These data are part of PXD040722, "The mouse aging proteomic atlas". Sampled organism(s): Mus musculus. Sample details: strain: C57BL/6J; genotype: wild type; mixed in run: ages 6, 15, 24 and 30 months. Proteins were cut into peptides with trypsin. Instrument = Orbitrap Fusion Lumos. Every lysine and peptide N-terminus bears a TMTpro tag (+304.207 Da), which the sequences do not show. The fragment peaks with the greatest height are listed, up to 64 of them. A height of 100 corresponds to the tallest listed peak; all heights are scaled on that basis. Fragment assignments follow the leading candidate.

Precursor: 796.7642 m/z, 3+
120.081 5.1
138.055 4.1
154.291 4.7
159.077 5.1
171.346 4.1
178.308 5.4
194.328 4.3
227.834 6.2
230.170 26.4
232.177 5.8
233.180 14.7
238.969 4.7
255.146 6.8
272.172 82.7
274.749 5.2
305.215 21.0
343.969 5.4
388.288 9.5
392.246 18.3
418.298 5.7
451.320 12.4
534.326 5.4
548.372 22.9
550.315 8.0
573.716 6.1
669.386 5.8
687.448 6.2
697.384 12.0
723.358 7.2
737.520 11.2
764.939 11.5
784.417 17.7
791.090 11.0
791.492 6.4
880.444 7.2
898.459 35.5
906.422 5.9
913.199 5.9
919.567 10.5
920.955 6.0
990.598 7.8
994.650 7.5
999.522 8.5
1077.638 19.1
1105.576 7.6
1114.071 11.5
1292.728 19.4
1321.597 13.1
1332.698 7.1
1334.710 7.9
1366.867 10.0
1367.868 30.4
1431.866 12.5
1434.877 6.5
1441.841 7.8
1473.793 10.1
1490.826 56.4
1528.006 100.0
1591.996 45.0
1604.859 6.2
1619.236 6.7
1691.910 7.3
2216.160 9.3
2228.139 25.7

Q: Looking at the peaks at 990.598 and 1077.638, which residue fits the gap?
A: gap=87.040; residue=serine (S); residue mass=87.032

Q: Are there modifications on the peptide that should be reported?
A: Nope.

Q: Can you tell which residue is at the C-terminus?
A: Lysine (K)

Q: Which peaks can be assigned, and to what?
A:
  120.081 imm(F)
  305.215 cleaved tag
  392.246 b1
  451.320 y1
  548.372 y2
  550.315 b3
  669.386 a4
  687.448 y3-17
  697.384 b4
  784.417 b5
  791.090 prec-17^3
  880.444 b6-18
  898.459 b6
  919.567 y5
  920.955 b15^2
  990.598 y6
  1077.638 y7
  1292.728 y9
  1473.793 y11-17
  1490.826 y11
  1604.859 y12
  1691.910 y13

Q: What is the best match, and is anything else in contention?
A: STGFSNPTSQSASQRPK (high, 99%)

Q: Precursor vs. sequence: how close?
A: By calculation the m/z is 796.7636, which means an error of +0.7 ppm.

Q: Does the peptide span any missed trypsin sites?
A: No site was missed.

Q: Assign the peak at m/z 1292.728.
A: m/z 1292.728 is labelled y9, which refers to the last 9 residues (SQSASQRPK), charge 1+.

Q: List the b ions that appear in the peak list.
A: b1, b3, b4, b5, b6 and b15.